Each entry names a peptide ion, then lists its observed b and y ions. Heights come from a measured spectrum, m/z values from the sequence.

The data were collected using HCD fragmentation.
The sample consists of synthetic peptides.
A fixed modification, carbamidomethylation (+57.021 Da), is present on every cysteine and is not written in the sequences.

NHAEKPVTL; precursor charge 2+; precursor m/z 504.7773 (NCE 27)
132.10,6% [y1]
233.15,59% [y2]
252.11,100% [b2]
323.15,23% [b3]
332.22,2% [y3]
339.17,4% [b6²⁺]
388.71,29% [b7²⁺]
429.27,34% [y4]
439.23,34% [b8²⁺]
447.76,52% [y8²⁺]
452.19,19% [b4]
557.37,11% [y5]
580.28,14% [b5]
677.34,3% [b6]
686.41,21% [y6]
757.45,88% [y7]
776.40,40% [b7]
877.45,5% [b8]

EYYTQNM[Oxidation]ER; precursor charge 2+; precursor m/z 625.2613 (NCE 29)
175.12,13% [y1]
293.11,38% [b2]
304.16,11% [y2]
347.15,6% [y5²⁺]
397.68,15% [y6²⁺]
451.20,14% [y3]
456.18,8% [b3]
479.21,22% [y7²⁺]
557.22,5% [b4]
560.74,6% [y8²⁺]
565.24,67% [y4]
693.30,65% [y5]
794.35,100% [y6]
957.41,65% [y7]

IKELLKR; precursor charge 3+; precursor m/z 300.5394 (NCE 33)
175.12,69% [y1]
242.19,8% [b2]
303.21,37% [y2]
371.23,6% [b3]
393.76,12% [y6²⁺]
416.30,44% [y3]
529.38,73% [y4]
658.42,100% [y5]

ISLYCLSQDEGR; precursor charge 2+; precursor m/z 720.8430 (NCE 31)
175.12,15% [y1]
201.12,30% [b2]
232.14,13% [y2]
314.21,11% [b3]
361.18,14% [y3]
476.21,11% [y4]
482.71,11% [y8²⁺]
564.24,7% [y9²⁺]
604.27,11% [y5]
620.78,3% [y10²⁺]
691.30,76% [y6]
804.38,56% [y7]
964.42,100% [y8]
1127.48,67% [y9]
1240.56,20% [y10]
1327.59,16% [y11]

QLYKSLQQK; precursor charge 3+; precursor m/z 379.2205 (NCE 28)
147.11,34% [y1]
242.15,6% [b2]
275.17,17% [y2]
302.18,8% [y5²⁺]
366.22,30% [y6²⁺]
367.22,11% [b6²⁺]
403.23,21% [y3]
447.76,42% [y7²⁺]
495.27,9% [b8²⁺]
504.30,10% [y8²⁺]
516.31,25% [y4]
603.35,100% [y5]
620.34,3% [b5]
731.44,22% [y6]
733.42,4% [b6]
894.50,3% [y7]

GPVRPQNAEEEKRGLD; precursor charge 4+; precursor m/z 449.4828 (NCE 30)
134.04,4% [y1]
155.08,12% [b2]
205.63,4% [b4²⁺]
254.16,2% [b5²⁺]
294.68,6% [y5²⁺]
318.18,2% [b6²⁺]
359.20,9% [y6²⁺]
375.21,2% [b7²⁺]
410.25,2% [b4]
423.72,4% [y7²⁺]
460.25,3% [y4]
462.56,4% [y12³⁺]
488.24,2% [y8²⁺]
507.30,1% [b5]
514.59,23% [y13³⁺]
523.76,6% [y9²⁺]
547.62,100% [y14³⁺]
579.97,9% [y15³⁺]
580.78,6% [y10²⁺]
588.35,7% [y5]
693.34,6% [y12²⁺]
717.39,4% [y6]
846.43,8% [y7]
975.47,3% [y8]

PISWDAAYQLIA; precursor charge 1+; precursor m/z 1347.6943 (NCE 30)
211.14,41% [b2]
298.18,43% [b3]
484.26,21% [b4]
599.28,100% [b5]
670.32,37% [b6]
741.36,65% [b7]
904.42,37% [b8]
1032.48,46% [b9]
1145.56,21% [b10]

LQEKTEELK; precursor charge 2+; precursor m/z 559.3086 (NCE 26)
147.11,25% [y1]
242.15,50% [b2]
260.20,50% [y2]
502.77,38% [y8²⁺]
619.33,12% [y5]
747.42,25% [y6]
858.42,50% [b7]
876.47,100% [y7]
971.50,25% [b8]

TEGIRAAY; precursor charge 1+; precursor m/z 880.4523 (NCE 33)
182.08,5% [y1]
231.10,15% [b2]
288.12,46% [b3]
401.20,6% [b4]
480.26,6% [y4]
557.30,56% [b5]
628.34,9% [b6]
650.36,100% [y6]
699.38,20% [b7]

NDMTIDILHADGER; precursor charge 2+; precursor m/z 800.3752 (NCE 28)
175.12,12% [y1]
230.08,50% [b2]
361.12,42% [b3]
361.18,50% [y3]
462.17,42% [b4]
476.21,17% [y4]
513.25,4% [y9²⁺]
547.25,42% [y5]
569.80,12% [y10²⁺]
575.25,4% [b5]
620.32,25% [y11²⁺]
684.31,88% [y6]
685.84,50% [y12²⁺]
690.28,25% [b6]
743.35,12% [y13²⁺]
797.39,79% [y7]
803.36,8% [b7]
910.47,42% [y8]
916.44,4% [b8]
1025.50,100% [y9]
1053.50,8% [b9]
1138.59,46% [y10]
1239.63,50% [y11]
1370.67,8% [y12]

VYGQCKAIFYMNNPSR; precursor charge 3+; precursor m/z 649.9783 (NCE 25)
175.12,3% [y1]
262.15,2% [y2]
263.14,17% [b2]
320.16,2% [b3]
359.20,25% [y3]
359.67,7% [y6²⁺]
404.19,9% [b7²⁺]
441.20,11% [y7²⁺]
460.74,3% [b8²⁺]
473.25,16% [y4]
514.73,11% [y8²⁺]
534.27,14% [b9²⁺]
587.29,49% [y5]
615.80,16% [b10²⁺]
718.33,48% [y6]
738.34,2% [b12²⁺]
750.86,7% [y12²⁺]
807.38,19% [b7]
843.40,100% [y14²⁺]
843.89,71% [b14²⁺]
881.39,42% [y7]
920.47,27% [b8]
924.93,24% [y15²⁺]
1028.46,25% [y8]
1067.53,24% [b9]
1141.55,3% [y9]
1230.60,8% [b10]

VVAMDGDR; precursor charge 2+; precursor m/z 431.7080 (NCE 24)
175.12,3% [y1]
199.14,28% [b2]
270.18,6% [b3]
347.17,7% [y3]
382.17,2% [y7²⁺]
462.19,9% [y4]
593.23,15% [y5]
664.27,100% [y6]
763.34,9% [y7]

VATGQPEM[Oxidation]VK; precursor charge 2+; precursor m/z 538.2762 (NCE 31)
147.11,11% [y1]
171.11,31% [b2]
246.18,3% [y2]
272.16,11% [b3]
329.18,3% [b4]
374.19,3% [y6²⁺]
393.22,4% [y3]
402.70,3% [y7²⁺]
453.22,11% [y8²⁺]
457.24,6% [b5]
488.74,3% [y9²⁺]
619.31,100% [y5]
747.37,6% [y6]
804.39,26% [y7]
905.44,42% [y8]
976.48,9% [y9]

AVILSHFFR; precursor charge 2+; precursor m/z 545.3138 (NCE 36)
171.11,58% [b2]
175.12,18% [y1]
284.20,26% [b3]
303.66,23% [y4²⁺]
322.19,10% [y2]
347.18,24% [y5²⁺]
397.28,1% [b4]
403.72,18% [y6²⁺]
460.26,10% [y7²⁺]
469.26,26% [y3]
509.80,2% [y8²⁺]
606.31,29% [y4]
693.35,100% [y5]
806.43,86% [y6]
919.51,55% [y7]
1018.58,1% [y8]